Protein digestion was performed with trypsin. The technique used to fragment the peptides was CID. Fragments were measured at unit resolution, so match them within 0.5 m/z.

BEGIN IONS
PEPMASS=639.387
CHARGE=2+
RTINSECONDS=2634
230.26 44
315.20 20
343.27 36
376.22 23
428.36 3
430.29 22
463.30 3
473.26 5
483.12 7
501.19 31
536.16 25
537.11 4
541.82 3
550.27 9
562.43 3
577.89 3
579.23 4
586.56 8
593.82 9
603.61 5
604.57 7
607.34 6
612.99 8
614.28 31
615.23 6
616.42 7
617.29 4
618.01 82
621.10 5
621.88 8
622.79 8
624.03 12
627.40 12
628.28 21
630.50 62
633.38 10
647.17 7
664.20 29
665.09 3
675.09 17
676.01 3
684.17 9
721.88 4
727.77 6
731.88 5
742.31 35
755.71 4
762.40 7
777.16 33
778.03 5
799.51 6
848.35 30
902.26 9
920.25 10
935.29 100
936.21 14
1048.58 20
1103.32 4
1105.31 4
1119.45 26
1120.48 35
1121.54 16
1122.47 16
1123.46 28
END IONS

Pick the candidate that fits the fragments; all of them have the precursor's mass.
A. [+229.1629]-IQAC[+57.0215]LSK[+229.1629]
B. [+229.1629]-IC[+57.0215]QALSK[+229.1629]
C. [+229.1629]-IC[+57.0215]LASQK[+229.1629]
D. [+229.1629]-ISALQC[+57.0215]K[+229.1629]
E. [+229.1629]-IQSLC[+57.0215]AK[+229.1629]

The answer is [+229.1629]-ISALQC[+57.0215]K[+229.1629], option D. Totals of matched b and y ions: 5 for A, 6 for B, 5 for C, 12 for D and 5 for E.

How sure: confident
Peak assignments:
mz,ion
935.29,y6
630.50,p-H2O²⁺
343.27,b1
742.31,b5
777.16,y4
614.28,b4
501.19,b3
848.35,y5
664.20,y3
536.16,y2
376.22,y1
430.29,b2
315.20,a1
936.21,y6 M+1
902.26,b6
647.17,y3-NH3
483.12,b3-H2O
615.23,b4 M+1
778.03,y4 M+1
473.26,a3
537.11,y2 M+1
665.09,y3 M+1